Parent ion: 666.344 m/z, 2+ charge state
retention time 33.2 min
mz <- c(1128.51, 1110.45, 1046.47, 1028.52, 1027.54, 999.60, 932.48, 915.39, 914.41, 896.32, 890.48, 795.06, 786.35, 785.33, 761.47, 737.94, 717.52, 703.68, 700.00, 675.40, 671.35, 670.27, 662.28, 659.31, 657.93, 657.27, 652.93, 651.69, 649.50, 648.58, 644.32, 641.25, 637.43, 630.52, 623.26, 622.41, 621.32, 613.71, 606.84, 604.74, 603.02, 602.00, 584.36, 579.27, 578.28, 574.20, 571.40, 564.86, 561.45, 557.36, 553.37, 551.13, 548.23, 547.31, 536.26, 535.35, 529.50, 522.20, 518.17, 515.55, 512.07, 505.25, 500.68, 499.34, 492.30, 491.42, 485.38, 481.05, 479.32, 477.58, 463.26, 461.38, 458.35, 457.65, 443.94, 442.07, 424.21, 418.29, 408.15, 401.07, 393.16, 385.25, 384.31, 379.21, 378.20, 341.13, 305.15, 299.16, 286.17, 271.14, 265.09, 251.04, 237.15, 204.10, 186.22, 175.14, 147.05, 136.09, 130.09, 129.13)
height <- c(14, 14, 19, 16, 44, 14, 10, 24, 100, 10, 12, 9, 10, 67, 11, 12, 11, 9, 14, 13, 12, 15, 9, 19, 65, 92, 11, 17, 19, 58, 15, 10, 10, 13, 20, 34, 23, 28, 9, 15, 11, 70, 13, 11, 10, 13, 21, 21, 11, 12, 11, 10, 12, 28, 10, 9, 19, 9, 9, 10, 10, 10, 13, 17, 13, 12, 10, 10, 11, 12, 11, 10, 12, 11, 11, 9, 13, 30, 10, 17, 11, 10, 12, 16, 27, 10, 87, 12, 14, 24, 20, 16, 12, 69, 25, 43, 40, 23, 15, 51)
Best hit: ERGVEVDEITGK
How sure: almost certain, 99%
Elemental formula: C55H94N16O22 | Cleavages seen: 10 of 11 | Neutral mass: 1330.673 Da | Order not shown by the fragments: G3-V4
Peak annotations: 914.41 is b8, 657.27 is parent-H2O^2, 305.15 is y3, 602.00 is y11^2, 204.10 is y2, 785.33 is b7, 129.13 is y1-H2O, 1027.54 is b9, 147.05 is y1, 418.29 is y4, 547.31 is y5, 915.39 is b8 M+1, 571.40 is b5, 1046.47 is y10, 670.27 is b6, 644.32 is y6-H2O, 286.17 is b2, 1128.51 is b10, 424.21 is b4-H2O, 890.48 is y8, 548.23 is y5 M+1, 761.47 is y7, 786.35 is b7 M+1, 662.28 is y6

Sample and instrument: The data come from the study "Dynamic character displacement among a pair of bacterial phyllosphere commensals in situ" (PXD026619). Organisms in this study: Rhizobium sp. Leaf68 and Sphingomonas sp. Leaf257. Protease used: trypsin. Fragmentation by HCD; spectra measured on Orbitrap Fusion. The fragment scans are low resolution (about ±0.5 m/z).